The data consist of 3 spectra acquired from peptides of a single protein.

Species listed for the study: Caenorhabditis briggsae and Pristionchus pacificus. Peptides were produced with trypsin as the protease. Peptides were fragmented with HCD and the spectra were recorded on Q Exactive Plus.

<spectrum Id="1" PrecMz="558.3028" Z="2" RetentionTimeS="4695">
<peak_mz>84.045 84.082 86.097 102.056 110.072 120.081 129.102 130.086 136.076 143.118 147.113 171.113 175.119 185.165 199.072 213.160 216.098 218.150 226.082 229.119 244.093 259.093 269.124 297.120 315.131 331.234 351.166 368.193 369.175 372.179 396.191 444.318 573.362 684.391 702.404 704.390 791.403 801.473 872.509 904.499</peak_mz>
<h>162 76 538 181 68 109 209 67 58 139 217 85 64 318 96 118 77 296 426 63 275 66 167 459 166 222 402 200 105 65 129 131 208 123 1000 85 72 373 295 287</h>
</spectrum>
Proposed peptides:
* ENAVEEILAK (secure)
Identified fragments:
84.05 imm. E-H2O
84.08 imm. K-NH3
86.10 imm. L/I
102.06 a(1)
129.10 y(1)-H2O
130.09 y(1)-NH3
143.12 internal AV-CO
147.11 y(1)
171.11 internal AV
216.10 a(2)
218.15 y(2)
226.08 b(2)-H2O
229.12 internal VE
244.09 b(2)
259.09 internal EE
297.12 b(3)-H2O
315.13 b(3)
331.23 y(3)
372.18 internal EEI
396.19 b(4)-H2O
444.32 y(4)
573.36 y(5)
684.39 y(6)-H2O
702.40 y(6)
801.47 y(7)
872.51 y(8)

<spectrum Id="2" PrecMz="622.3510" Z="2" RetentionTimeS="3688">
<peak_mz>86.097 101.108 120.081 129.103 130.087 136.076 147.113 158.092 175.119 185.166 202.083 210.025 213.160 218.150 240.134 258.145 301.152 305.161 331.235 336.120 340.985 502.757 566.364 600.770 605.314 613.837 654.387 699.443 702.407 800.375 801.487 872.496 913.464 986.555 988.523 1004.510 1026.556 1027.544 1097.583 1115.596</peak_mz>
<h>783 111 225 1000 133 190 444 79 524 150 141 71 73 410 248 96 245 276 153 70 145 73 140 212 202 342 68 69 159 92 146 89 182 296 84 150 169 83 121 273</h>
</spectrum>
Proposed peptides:
* KENAVEEILAK (secure)
Identified fragments:
86.10 imm. L/I
101.11 a(1)
129.10 y(1)-H2O
130.09 y(1)-NH3
147.11 y(1)
218.15 y(2)
240.13 b(2)-H2O
258.15 b(2)
331.24 y(3)
613.84 precursor-NH3++
702.41 y(6)
800.38 b(7)
913.46 b(8)
986.56 y(9)
1026.56 b(9)
1097.58 b(10)
1115.60 y(10)

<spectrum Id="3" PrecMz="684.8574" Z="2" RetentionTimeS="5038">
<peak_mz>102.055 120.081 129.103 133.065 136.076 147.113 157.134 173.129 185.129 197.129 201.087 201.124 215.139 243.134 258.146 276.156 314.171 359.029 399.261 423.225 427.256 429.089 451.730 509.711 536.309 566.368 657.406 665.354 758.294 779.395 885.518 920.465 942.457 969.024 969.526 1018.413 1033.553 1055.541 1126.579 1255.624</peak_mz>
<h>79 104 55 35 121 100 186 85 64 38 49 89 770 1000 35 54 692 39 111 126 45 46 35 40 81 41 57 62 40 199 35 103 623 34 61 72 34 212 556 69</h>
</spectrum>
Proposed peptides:
* LEAIYNELFEK (secure)
Identified fragments:
102.06 imm. E
120.08 imm. F
129.10 y(1)-H2O
136.08 imm. Y
147.11 y(1)
157.13 internal AI-CO
185.13 internal AI
201.09 internal EA
215.14 a(2)
243.13 b(2)
258.15 y(2)-H2O
276.16 y(2)
314.17 b(3)
399.26 a(4)
423.23 y(3)
427.26 b(4)
536.31 y(4)
665.35 y(5)
779.40 y(6)
942.46 y(7)
1055.54 y(8)
1126.58 y(9)
1255.62 y(10)

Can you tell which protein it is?
Uncharacterized protein (WBGene00109023, A0A2A6B6K1, Pristionchus pacificus).

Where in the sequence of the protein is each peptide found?
LEAIYNELFEK (96-106), KENAVEEILAK (183-193), ENAVEEILAK (184-193).

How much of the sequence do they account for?
Covered residues: 22/256 (9%).